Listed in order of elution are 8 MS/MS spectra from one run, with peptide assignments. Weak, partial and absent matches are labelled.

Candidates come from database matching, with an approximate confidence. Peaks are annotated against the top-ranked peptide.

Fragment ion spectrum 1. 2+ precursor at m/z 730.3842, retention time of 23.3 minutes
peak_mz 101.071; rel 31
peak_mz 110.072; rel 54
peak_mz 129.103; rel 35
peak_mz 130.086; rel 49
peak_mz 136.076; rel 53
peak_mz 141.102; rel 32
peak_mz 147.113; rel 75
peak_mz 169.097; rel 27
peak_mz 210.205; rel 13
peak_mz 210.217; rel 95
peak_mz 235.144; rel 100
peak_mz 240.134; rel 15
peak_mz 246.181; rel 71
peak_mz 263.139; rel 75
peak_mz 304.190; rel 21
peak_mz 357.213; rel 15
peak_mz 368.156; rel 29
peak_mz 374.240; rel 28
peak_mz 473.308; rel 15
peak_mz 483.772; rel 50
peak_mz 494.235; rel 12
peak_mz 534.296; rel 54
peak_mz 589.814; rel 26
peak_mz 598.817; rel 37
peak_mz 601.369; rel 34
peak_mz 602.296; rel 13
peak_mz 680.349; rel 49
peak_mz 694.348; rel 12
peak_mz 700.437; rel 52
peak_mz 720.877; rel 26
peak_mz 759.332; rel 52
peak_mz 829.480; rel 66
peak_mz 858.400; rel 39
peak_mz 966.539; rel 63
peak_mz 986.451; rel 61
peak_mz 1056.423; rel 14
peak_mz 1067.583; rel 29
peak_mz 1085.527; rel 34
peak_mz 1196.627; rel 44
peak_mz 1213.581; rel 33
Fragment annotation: 147.113 y1, 246.181 y2, 374.240 y3, 473.308 y4, 601.369 y5, 700.437 y6, 829.480 y7, 966.539 y8, 483.772 y8^2, 1067.583 y9, 534.296 y9^2, 1196.627 y10, 598.817 y10^2, 680.349 y11^2, 263.139 b2, 759.332 b6, 858.400 b7, 986.451 b8, 1085.527 b9, 1213.581 b10, 129.103 y1-H2O, 130.086 y1-NH3, 357.213 y3-NH3, 589.814 y10-H2O^2, 235.144 a2, 720.877 p-H2O^2, 368.156 int(ETH), 494.235 int(HEVQ), 101.071 Imm-Q, 110.072 Imm-H, 136.076 Imm-Y
First choice: VYETHEVQVQVK with an M+1 precursor
ID confidence: 99%
Theoretical neutral mass: 1457.7514 Da; Source protein: DRBM domain-containing protein (H16_A1154, Q0KCH6); Residues whose order the peaks leave open: none

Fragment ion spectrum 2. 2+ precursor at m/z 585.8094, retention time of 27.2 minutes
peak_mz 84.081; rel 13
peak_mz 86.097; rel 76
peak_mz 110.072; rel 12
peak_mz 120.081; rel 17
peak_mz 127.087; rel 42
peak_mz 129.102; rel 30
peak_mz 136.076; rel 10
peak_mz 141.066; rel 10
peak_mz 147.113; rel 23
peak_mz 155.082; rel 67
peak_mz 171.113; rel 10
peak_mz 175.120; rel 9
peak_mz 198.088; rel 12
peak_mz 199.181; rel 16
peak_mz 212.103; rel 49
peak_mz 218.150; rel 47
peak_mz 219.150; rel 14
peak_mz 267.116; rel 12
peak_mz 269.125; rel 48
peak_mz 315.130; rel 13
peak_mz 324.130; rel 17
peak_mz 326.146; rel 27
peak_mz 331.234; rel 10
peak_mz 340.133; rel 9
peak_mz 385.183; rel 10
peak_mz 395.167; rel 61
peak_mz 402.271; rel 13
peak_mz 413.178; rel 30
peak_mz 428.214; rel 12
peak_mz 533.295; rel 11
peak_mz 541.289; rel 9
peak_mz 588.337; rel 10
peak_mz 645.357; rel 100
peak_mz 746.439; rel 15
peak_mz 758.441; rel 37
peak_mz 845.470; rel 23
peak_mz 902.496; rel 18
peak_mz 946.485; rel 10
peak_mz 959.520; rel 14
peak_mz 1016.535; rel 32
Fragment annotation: 147.113 y1, 218.150 y2, 331.234 y3, 402.271 y4, 588.337 y6, 645.357 y7, 758.441 y8, 845.470 y9, 902.496 y10, 959.520 y11, 1016.535 y12, 155.082 b2, 212.103 b3, 269.125 b4, 326.146 b5, 413.178 b6, 129.102 y1-H2O, 395.167 b6-H2O, 127.087 a2, 385.183 a6, 171.113 int(IG), 315.130 int(GADA), 84.081 Imm-K-NH3, 86.097 Imm-L/I
First choice: [Delta:H(2)C(2)]-AGGGGSIGADAIAK
ID confidence: 90%
Theoretical neutral mass: 1169.6041 Da; Source protein: Probable extra-cytoplasmic solute receptor (H16_A0592, Q0KE31); Residues whose order the peaks leave open: A1-G2, A9-D10

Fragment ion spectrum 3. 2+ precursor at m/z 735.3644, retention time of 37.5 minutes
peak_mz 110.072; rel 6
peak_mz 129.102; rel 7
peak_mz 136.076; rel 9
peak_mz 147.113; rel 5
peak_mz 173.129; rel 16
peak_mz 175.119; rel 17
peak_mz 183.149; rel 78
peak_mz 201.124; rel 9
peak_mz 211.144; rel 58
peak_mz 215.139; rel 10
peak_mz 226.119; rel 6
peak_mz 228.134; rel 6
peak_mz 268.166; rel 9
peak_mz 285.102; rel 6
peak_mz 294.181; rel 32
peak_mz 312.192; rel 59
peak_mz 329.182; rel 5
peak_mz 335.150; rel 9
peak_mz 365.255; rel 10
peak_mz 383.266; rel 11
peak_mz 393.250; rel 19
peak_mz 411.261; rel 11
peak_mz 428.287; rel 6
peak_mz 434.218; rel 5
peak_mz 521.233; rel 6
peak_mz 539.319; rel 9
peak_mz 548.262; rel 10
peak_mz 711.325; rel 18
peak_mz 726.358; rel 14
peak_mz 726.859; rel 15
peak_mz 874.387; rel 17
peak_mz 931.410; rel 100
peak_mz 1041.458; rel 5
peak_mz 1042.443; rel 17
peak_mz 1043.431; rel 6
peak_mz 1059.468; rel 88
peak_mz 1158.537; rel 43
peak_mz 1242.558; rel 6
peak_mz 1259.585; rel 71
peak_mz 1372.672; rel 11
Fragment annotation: 175.119 y1, 335.150 y2, 434.218 y3, 548.262 y4, 711.325 y5, 874.387 y6, 931.410 y7, 1059.468 y8, 1158.537 y9, 1259.585 y10, 1372.672 y11, 211.144 b2, 312.192 b3, 411.261 b4, 539.319 b5, 1042.443 y8-NH3, 1242.558 y10-NH3, 294.181 b3-H2O, 393.250 b4-H2O, 183.149 a2, 383.266 a4, 726.358 p-H2O^2, 173.129 int(TV-CO), 201.124 int(TV), 215.139 int(LT), 228.134 int(VQ), 329.182 int(TVQ), 136.076 Imm-Y, 726.859 p-H2O^2 iso1
First choice: PLTVQGYYNVC[Carbamidomethyl]R
ID confidence: 99%
Theoretical neutral mass: 1468.7133 Da; Residues whose order the peaks leave open: none

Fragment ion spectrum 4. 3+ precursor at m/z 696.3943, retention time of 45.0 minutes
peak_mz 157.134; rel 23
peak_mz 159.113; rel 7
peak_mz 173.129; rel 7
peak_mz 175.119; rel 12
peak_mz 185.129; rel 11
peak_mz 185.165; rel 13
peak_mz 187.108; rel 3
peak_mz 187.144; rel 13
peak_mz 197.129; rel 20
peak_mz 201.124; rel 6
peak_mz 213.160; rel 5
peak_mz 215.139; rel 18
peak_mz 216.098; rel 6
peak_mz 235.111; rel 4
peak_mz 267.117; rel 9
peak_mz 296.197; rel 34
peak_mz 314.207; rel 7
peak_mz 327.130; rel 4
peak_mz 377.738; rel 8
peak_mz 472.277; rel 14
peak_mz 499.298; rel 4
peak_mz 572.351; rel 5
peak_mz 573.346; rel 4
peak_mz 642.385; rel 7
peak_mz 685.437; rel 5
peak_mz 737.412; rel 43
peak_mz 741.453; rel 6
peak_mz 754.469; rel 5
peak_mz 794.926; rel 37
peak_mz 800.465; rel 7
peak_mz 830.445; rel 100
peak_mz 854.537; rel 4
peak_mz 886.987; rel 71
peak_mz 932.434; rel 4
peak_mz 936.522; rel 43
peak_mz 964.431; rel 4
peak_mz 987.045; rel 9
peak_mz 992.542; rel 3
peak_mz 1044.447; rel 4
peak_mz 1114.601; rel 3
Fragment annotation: 175.119 y1, 499.298 y4, 754.469 y6, 377.738 y6^2, 737.412 y13^2, 794.926 y14^2, 830.445 y15^2, 886.987 y16^2, 936.522 y17^2, 987.045 y18^2, 215.139 b2, 314.207 b3, 1114.601 y9-NH3, 197.129 b2-H2O, 296.197 b3-H2O, 187.144 a2, 157.134 int(IA-CO), 159.113 int(SV-CO), 173.129 int(TV-CO), 185.129 int(IA), 185.165 int(VI-CO), 187.108 int(SV), 201.124 int(TV), 213.160 int(VI)
First choice: LTVIADGSVVYVDRVPQVR with an M+1 precursor
ID confidence: 99%
Theoretical neutral mass: 2085.1582 Da; Residues whose order the peaks leave open: G7-D13, R14-V15, P16-V18

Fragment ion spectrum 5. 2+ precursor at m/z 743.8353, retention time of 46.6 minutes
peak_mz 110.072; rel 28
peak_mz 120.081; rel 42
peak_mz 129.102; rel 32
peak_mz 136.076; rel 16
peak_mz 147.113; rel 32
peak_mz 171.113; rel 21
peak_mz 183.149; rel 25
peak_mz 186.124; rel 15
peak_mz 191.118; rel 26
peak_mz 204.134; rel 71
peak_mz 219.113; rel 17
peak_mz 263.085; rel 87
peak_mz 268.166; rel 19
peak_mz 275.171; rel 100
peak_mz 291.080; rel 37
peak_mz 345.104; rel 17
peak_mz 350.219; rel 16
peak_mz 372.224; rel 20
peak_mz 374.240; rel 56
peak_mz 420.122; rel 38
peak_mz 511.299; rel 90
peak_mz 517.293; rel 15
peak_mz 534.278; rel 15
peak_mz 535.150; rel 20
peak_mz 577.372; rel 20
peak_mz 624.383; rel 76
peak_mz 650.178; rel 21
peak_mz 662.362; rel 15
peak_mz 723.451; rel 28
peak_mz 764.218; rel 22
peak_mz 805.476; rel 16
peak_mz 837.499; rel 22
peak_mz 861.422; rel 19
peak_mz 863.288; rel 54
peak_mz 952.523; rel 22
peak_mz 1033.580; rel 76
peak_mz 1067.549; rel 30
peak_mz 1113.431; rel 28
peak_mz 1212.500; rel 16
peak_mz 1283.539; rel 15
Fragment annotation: 147.113 y1, 204.134 y2, 275.171 y3, 374.240 y4, 511.299 y5, 624.383 y6, 723.451 y7, 837.499 y8, 952.523 y9, 1067.549 y10, 534.278 y10^2, 291.080 b2, 420.122 b3, 535.150 b4, 650.178 b5, 764.218 b6, 863.288 b7, 1113.431 b9, 1212.500 b10, 1283.539 b11, 129.102 y1-H2O, 186.124 y2-H2O, 263.085 a2, 171.113 int(VA), 345.104 int(DDN), 350.219 int(VIH), 110.072 Imm-H, 120.081 Imm-F
First choice: C[Pyro-carbamidomethyl]FEDDNVIHVAGK
ID confidence: 75%

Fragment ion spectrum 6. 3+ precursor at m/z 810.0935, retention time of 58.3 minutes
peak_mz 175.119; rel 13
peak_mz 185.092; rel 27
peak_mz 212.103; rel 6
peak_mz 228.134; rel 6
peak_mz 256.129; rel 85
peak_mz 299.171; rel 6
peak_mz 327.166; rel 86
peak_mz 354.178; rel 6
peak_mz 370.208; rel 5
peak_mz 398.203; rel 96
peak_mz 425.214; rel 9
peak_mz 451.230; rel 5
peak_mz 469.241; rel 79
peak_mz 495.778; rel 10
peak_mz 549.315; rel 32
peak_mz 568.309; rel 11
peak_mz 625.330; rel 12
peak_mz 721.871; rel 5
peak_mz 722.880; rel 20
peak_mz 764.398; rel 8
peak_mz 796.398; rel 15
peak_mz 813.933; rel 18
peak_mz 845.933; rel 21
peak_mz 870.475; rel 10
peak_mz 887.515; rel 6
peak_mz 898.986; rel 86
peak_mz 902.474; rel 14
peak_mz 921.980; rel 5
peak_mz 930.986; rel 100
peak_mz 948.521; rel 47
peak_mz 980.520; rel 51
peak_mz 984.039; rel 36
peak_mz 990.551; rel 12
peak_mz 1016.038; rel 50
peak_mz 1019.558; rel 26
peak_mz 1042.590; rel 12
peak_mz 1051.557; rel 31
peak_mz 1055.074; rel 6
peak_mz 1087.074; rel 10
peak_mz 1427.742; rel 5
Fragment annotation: 175.119 y1, 549.315 y5, 990.551 y9, 495.778 y9^2, 722.880 y13^2, 796.398 y14^2, 845.933 y15^2, 902.474 y16^2, 930.986 y17^2, 980.520 y18^2, 1016.038 y19^2, 1051.557 y20^2, 1087.074 y21^2, 185.092 b2, 256.129 b3, 327.166 b4, 398.203 b5, 469.241 b6, 568.309 b7, 625.330 b8, 764.398 y14-CH4SO^2, 813.933 y15-CH4SO^2, 870.475 y16-CH4SO^2, 898.986 y17-CH4SO^2, 921.980 y17-H2O^2, 948.521 y18-CH4SO^2, 984.039 y19-CH4SO^2, 1019.558 y20-CH4SO^2, 1055.074 y21-CH4SO^2, 451.230 b6-H2O, 228.134 a3, 299.171 a4, 370.208 a5
First choice: [Delta:H(2)C(2)]-TGAAAAVGLVM[Oxidation]PELDGRLDGFAVR
ID confidence: 90%
Theoretical neutral mass: 2427.2580 Da; Residues whose order the peaks leave open: T1-G2, P12-D15, G16-D19, G20-V23

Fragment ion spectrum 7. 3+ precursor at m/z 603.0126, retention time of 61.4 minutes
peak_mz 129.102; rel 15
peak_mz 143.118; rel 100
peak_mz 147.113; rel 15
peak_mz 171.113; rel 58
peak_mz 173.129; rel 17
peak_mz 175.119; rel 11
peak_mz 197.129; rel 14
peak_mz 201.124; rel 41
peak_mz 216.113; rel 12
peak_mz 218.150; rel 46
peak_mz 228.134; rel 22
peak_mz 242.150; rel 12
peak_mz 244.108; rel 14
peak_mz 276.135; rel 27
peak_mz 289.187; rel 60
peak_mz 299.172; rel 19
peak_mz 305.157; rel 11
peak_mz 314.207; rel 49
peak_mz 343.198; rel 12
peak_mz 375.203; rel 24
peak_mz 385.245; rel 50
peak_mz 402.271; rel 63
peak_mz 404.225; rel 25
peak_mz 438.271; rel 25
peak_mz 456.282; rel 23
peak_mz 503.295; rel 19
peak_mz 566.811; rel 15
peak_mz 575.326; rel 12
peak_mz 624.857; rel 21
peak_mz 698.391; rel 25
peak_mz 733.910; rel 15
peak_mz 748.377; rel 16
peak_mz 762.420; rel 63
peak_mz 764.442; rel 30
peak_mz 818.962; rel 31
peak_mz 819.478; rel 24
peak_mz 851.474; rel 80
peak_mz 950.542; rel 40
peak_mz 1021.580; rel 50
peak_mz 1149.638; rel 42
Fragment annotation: 147.113 y1, 764.442 y7, 851.474 y8, 950.542 y9, 1021.580 y10, 1149.638 y11, 575.326 y11^2, 624.857 y12^2, 698.391 y13^2, 733.910 y14^2, 762.420 y15^2, 818.962 y16^2, 171.113 b2, 129.102 y1-H2O, 566.811 y11-NH3^2, 143.118 a2, 228.134 int(VQ), 242.150 int(LGA), 276.135 int(GAF), 299.172 int(VQA), 375.203 int(FVQ)
First choice: GLLGAFVQAVSGGALYRK
ID confidence: 99%
Theoretical neutral mass: 1806.0152 Da; Source protein: Metalloprotease PmbA (pmbA, Q0K887); Residues whose order the peaks leave open: G1-L2, G12-R17

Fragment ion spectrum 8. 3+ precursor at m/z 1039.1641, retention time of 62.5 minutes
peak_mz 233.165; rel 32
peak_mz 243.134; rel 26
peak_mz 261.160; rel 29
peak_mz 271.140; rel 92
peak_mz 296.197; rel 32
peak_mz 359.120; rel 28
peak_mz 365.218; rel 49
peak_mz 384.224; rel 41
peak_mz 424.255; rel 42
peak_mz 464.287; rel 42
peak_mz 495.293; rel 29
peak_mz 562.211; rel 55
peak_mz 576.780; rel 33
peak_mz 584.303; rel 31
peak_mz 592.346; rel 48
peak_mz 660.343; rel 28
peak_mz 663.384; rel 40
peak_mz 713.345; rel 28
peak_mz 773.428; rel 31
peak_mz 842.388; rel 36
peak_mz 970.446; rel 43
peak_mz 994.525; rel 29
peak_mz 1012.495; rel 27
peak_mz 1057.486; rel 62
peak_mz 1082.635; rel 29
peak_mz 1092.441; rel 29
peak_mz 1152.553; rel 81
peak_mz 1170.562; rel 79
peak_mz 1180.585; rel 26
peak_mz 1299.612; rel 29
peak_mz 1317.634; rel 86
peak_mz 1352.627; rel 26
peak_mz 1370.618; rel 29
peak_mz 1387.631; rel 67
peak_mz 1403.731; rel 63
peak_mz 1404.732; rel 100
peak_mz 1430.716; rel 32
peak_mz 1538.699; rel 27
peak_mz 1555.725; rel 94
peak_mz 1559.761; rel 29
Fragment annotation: 562.211 y6, 1092.441 y11, 1387.631 y14, 1555.725 y16, 271.140 b3, 384.224 b4, 584.303 b6, 713.345 b7, 842.388 b8, 970.446 b9, 1057.486 b10, 1170.562 b11, 1317.634 b12, 1430.716 b13, 1559.761 b14, 359.120 y4-NH3, 1370.618 y14-NH3, 1538.699 y16-NH3, 1152.553 b11-H2O, 1299.612 b12-H2O, 233.165 int(LF-CO), 243.134 int(IE), 261.160 int(LF), 296.197 int(PVV), 365.218 int(PAPV), 424.255 int(PVVQ), 464.287 int(PAPVV), 495.293 int(PVVQA), 592.346 int(PAPVVQ)
First choice: AQAIAEEEQSLFIEPAPVVQATTEGEGDNA with an M+1 precursor
ID confidence: 90%
Theoretical neutral mass: 3113.4677 Da; Source protein: DNA-directed RNA polymerase subunit beta' (rpoC, Q0K607); Residues whose order the peaks leave open: A1-A3, A5-E6, P15-A16, P17-V19, Q20-E24, G25-A30

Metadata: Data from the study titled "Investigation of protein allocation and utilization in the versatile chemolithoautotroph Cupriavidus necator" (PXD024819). Species sampled: Cupriavidus necator H16. Recorded for this sample: strain: H16 (DSM 428); genome: GCA_000009285.2; material: whole cells; setting: chemostat steady state; medium: minimal medium, ammonium limitation (fructose carbon source); dilution rate: 0.25 per hour. Enzyme: trypsin. The instrument in this experiment was Q Exactive HF; ions were fragmented by HCD.